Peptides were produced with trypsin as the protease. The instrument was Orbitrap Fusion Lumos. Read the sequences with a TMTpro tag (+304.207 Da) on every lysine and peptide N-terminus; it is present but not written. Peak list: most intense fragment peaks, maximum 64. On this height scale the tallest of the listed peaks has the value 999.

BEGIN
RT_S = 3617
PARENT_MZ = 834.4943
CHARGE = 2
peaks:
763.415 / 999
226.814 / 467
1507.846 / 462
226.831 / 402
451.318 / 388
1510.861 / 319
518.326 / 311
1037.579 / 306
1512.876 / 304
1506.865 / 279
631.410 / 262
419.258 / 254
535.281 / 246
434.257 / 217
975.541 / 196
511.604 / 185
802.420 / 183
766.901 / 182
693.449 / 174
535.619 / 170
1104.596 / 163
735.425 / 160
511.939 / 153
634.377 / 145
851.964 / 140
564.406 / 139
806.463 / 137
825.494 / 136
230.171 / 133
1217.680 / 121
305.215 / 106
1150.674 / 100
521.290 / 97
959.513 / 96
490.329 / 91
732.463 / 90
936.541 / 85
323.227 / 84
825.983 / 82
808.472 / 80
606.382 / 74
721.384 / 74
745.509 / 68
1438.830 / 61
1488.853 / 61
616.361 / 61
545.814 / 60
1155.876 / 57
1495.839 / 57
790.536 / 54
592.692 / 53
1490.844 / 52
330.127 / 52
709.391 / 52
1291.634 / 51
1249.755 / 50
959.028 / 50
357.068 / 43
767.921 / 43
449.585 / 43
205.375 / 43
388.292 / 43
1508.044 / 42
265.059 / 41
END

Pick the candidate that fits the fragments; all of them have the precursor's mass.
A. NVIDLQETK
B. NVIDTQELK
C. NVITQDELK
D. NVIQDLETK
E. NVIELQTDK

Choice C (NVITQDELK).

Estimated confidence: high, 99%
Assigned peaks: 305.215 [intact tag]; 419.258 [b1]; 451.318 [y1]; 490.329 [a2]; 518.326 [b2]; 564.406 [y2]; 616.361 [y8-H2O++]; 631.410 [b3]; 693.449 [y3]; 732.463 [b4]; 808.472 [y4]; 825.494 [parent-H2O++]; 825.983 [parent-NH3++]; 936.541 [y5]; 975.541 [b6]; 1037.579 [y6]; 1104.596 [b7]; 1150.674 [y7]; 1217.680 [b8]; 1249.755 [y8]